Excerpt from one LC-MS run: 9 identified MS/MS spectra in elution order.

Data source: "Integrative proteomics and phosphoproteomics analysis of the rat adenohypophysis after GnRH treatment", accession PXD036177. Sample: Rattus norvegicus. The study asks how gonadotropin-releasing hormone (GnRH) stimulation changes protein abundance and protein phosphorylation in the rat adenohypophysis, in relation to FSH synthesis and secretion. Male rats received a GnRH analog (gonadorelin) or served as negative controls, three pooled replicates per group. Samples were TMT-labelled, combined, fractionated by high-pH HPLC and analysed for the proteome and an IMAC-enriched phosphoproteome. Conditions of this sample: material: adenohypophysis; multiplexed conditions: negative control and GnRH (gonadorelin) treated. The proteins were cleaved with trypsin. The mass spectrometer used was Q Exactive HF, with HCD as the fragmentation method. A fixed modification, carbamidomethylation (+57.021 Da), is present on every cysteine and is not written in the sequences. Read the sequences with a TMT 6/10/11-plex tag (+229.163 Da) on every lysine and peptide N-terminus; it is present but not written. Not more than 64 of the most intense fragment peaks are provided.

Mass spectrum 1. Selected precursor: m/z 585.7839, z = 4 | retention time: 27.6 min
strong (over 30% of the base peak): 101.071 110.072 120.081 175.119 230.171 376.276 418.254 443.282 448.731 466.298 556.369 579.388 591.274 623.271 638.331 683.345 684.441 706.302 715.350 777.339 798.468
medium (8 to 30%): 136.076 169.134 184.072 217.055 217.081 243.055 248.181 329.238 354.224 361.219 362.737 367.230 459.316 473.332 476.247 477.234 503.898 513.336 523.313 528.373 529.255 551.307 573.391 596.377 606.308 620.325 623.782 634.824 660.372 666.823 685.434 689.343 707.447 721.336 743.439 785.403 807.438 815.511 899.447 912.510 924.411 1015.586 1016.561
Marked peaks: 120.081 = Imm-F | 136.076 = Imm-Y | 175.119 = y1+ | 230.171 = cleaved tag | 448.731 = y7++ | 523.313 = a3+ | 529.255 = y4+ | 551.307 = b3+ | 591.274 = y10-CH4SO++ | 620.325 = b4-H2O+ | 623.271 = y10++ | 638.331 = b4+ | 689.343 = y12-CH4SO++ | 721.336 = y12++ | 785.403 = b5+ | 899.447 = b6+
Leading candidate: AYSSFNPVM(+15.99)SDPNRPPCR
How sure: 90%

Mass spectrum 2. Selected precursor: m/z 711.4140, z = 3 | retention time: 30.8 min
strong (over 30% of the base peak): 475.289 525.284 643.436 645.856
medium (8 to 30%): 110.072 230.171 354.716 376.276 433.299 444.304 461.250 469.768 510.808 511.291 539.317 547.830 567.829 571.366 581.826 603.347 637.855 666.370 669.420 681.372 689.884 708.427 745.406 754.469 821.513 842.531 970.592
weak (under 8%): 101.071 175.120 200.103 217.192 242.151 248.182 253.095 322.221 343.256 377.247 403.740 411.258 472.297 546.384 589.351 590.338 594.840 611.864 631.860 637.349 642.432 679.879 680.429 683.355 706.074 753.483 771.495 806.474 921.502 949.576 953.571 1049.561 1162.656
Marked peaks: 101.071 = Imm-Q | 110.072 = Imm-H | 200.103 = int. QA | 230.171 = cleaved tag | 242.151 = int. QI | 253.095 = int. HD | 322.221 = y4++ | 343.256 = b1+ | 376.276 = y1+ | 403.740 = b5++ | 433.299 = y2+ | 444.304 = b2+ | 461.250 = b6++ | 525.284 = b7++ | 546.384 = y3+ | 581.826 = b8++ | 643.436 = y4+ | 645.856 = b9++ | 669.420 = b4+ | 681.372 = b10++ | 745.406 = b11++ | 754.469 = y5-NH3+ | 771.495 = y5+ | 806.474 = b5+ | 842.531 = y6+ | 921.502 = b6+ | 953.571 = y7-NH3+ | 970.592 = y7+ | 1049.561 = b7+
Leading candidate: LTPQHDQIQAQPLGK
How sure: 99%

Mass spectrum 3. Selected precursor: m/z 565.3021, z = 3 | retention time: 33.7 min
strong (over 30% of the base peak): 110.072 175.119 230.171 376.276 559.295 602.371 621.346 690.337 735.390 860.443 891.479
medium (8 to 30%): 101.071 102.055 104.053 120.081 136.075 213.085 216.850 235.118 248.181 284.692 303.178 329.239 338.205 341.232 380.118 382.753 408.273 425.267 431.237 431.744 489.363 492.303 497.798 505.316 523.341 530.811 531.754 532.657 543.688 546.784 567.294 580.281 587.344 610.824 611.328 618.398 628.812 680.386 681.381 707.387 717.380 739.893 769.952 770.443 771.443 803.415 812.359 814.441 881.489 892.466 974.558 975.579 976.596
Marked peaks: 101.071 = Imm-Q | 102.055 = Imm-E | 104.053 = Imm-M | 136.075 = Imm-Y | 175.119 = y1+ | 230.171 = cleaved tag | 303.178 = y2+ | 329.239 = b1+ | 431.237 = y3+ | 492.303 = b2+ | 559.295 = y4+ | 621.346 = b3+ | 690.337 = y5+ | 717.380 = b4-H2O+ | 735.390 = b4+ | 803.415 = y6+ | 860.443 = y7+ | 891.479 = b6+
Leading candidate: VYENVGLMQQQR
How sure: 99%

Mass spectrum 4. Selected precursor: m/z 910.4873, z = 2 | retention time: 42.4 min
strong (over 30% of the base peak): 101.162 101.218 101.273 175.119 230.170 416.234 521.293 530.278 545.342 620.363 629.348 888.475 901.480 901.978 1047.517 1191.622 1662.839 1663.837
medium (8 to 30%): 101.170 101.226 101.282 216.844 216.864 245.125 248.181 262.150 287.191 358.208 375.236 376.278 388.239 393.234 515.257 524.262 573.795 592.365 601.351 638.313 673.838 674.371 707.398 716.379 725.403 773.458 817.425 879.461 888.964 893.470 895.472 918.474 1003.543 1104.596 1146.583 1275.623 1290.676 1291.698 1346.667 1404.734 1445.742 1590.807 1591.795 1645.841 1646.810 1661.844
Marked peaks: 175.119 = y1+ | 230.170 = cleaved tag | 245.125 = y2-NH3+ | 262.150 = y2+ | 287.191 = b1+ | 358.208 = y3-NH3+ | 375.236 = y3+ | 388.239 = a2+ | 416.234 = b2+ | 530.278 = b3+ | 545.342 = y5+ | 601.351 = a4+ | 629.348 = b4+ | 716.379 = b5+ | 773.458 = y7+ | 817.425 = b6+ | 901.480 = precursor-H2O++ | 901.978 = precursor-NH3++ | 918.474 = b7+ | 1003.543 = y9+ | 1047.517 = b8+ | 1104.596 = y10+ | 1146.583 = b9+ | 1191.622 = y11+ | 1275.623 = b10+ | 1346.667 = b11+ | 1404.734 = y13+ | 1445.742 = b12+ | 1645.841 = b14+
Leading candidate: GENVSTTEVEAVLSR
How sure: 99%

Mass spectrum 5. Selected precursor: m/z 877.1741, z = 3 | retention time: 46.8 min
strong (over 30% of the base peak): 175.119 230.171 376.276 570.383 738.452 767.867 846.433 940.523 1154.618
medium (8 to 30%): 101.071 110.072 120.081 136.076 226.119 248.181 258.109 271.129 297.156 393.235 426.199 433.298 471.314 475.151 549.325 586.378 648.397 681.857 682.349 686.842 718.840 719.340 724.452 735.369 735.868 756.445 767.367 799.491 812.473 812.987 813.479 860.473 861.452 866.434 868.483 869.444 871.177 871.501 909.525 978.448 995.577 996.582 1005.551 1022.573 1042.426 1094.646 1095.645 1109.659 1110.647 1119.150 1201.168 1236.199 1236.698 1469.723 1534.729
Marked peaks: 101.071 = Imm-Q | 136.076 = Imm-Y | 175.119 = y1+ | 230.171 = cleaved tag | 393.235 = b1+ | 549.325 = b3+ | 586.378 = y5+ | 648.397 = b4+ | 738.452 = b9++ | 756.445 = y12++ | 812.473 = y7+ | 812.987 = y13++ | 871.177 = precursor-H2O+++ | 871.501 = precursor-NH3+++ | 909.525 = b13++ | 1005.551 = b7+ | 1022.573 = b15++ | 1110.647 = y19-NH3++ | 1119.150 = y19++ | 1154.618 = y11+
Leading candidate: YGVVLDEIKPSSAPELQAVR
How sure: 90%
Likely co-fragmented peptide: GAIVPAQEVPPPTVPM(+15.99)DYSWAR (3+), giving 471.314 = b3+ | 570.383 = b4+ | 995.577 = b8+ | 1094.646 = b9+

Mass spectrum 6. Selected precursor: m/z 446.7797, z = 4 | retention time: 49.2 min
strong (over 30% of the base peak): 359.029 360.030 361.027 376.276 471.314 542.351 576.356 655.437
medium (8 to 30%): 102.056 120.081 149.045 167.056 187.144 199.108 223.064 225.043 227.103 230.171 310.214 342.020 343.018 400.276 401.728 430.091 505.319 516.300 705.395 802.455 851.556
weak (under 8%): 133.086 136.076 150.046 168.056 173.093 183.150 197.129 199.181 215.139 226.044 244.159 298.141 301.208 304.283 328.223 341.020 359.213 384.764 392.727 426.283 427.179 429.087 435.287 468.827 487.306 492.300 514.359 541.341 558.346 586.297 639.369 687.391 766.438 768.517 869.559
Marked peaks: 102.056 = Imm-E | 187.144 = int. LT-CO | 197.129 = int. LT-H2O | 199.108 = int. PE-CO | 215.139 = int. LT | 227.103 = int. PE | 230.171 = cleaved tag | 244.159 = y2-H2O++ | 298.141 = int. PEA | 301.208 = b1+ | 310.214 = int. LLT-H2O | 328.223 = int. LLT | 376.276 = y1+ | 392.727 = y5-H2O++ | 400.276 = b2+ | 401.728 = y5++ | 471.314 = b3+ | 487.306 = y2-H2O+ | 505.319 = y2+ | 514.359 = a4+ | 542.351 = b4+ | 558.346 = y3-H2O+ | 576.356 = y3+ | 655.437 = b5+ | 687.391 = y4-H2O+ | 705.395 = y4+ | 768.517 = b6+ | 802.455 = y5+ | 851.556 = b7-H2O+ | 869.559 = b7+
Leading candidate: AVAALLTIPEAEK
How sure: 99%

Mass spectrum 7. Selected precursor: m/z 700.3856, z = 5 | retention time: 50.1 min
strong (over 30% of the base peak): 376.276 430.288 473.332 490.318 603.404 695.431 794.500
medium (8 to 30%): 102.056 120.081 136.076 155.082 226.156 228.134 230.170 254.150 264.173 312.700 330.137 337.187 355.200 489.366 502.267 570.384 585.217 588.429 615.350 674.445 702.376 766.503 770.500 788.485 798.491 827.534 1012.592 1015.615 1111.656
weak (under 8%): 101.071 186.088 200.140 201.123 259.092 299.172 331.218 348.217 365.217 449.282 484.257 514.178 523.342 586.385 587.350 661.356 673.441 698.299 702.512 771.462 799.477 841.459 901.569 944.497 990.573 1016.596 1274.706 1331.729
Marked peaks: 101.071 = Imm-Q | 102.056 = Imm-E | 120.081 = Imm-F | 155.082 = int. PG | 186.088 = int. GQ | 200.140 = int. IN-CO | 201.123 = int. VT | 228.134 = int. IN | 230.170 = cleaved tag | 254.150 = int. VPG | 259.092 = int. EE | 299.172 = int. LNA | 331.218 = b1+ | 355.200 = int. PGVT | 365.217 = int. VPPA | 376.276 = y1+ | 430.288 = b2+ | 490.318 = y2+ | 502.267 = int. PGVTF | 603.404 = y3+ | 615.350 = int. PGVTFL | 674.445 = y4+ | 695.431 = b5+ | 766.503 = a6+ | 771.462 = y5-NH3+ | 788.485 = y5+ | 794.500 = b6+ | 901.569 = y6+ | 1015.615 = y7+
Leading candidate: TVPPAVPGVTFLSGGQSEEEASINLNAINK
How sure: 90%

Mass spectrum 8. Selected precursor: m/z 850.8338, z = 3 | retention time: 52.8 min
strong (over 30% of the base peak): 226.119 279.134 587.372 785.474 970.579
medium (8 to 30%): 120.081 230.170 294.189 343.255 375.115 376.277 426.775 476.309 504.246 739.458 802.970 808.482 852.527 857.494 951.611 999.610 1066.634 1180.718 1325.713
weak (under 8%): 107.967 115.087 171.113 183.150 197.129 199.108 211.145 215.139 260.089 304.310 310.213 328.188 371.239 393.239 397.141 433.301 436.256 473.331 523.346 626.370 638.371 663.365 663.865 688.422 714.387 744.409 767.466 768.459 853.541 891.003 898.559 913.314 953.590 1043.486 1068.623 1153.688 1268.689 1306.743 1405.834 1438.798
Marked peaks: 171.113 = int. GI | 183.150 = int. IP-CO | 197.129 = int. IT-H2O | 199.108 = int. PT | 211.145 = int. IP | 215.139 = int. IT | 230.170 = cleaved tag | 260.089 = int. SDG | 294.189 = y3++ | 328.188 = int. LVD | 343.255 = b1+ | 375.115 = int. DSDG | 376.277 = y1+ | 393.239 = y5++ | 587.372 = y3+ | 626.370 = b4+ | 688.422 = y4+ | 739.458 = b5+ | 767.466 = y5-H2O+ | 785.474 = y5+ | 852.527 = b6+ | 898.559 = y6+ | 951.611 = b7+ | 999.610 = y7+ | 1066.634 = b8+ | 1268.689 = b10+ | 1325.713 = b11+ | 1438.798 = b12+
Leading candidate: IPEGILVDSDGLITIPTPNK
How sure: 99%

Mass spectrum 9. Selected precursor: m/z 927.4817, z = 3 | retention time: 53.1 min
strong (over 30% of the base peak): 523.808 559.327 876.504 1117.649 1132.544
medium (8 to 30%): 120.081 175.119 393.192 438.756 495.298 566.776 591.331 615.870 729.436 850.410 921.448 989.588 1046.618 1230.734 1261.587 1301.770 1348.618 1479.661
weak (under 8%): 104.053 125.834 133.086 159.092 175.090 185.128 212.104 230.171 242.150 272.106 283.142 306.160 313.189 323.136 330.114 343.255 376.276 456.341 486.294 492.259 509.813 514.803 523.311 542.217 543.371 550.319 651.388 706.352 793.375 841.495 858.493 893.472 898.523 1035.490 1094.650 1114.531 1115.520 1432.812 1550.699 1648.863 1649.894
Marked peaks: 104.053 = Imm-M | 120.081 = Imm-F | 175.119 = y1+ | 185.128 = int. AL | 212.104 = int. PN | 230.171 = cleaved tag | 242.150 = int. IGA | 283.142 = int. PNA | 306.160 = y2+ | 313.189 = int. GALA | 343.255 = b1+ | 393.192 = y3+ | 456.341 = b2+ | 492.259 = y4+ | 543.371 = b3+ | 566.776 = y11++ | 591.331 = y5+ | 706.352 = y6+ | 729.436 = b5+ | 850.410 = y8+ | 858.493 = b6-H2O+ | 876.504 = b6+ | 921.448 = y9+ | 989.588 = b7+ | 1035.490 = y10+ | 1046.618 = b8+ | 1114.531 = y11-H2O+ | 1115.520 = y11-NH3+ | 1117.649 = b9+ | 1132.544 = y11+ | 1230.734 = b10+ | 1261.587 = y12+ | 1301.770 = b11+ | 1348.618 = y13+ | 1432.812 = b12+ | 1479.661 = y14+ | 1550.699 = y15+
Leading candidate: LISGEFIGALAMSEPNAGSDVVSMR
How sure: 99%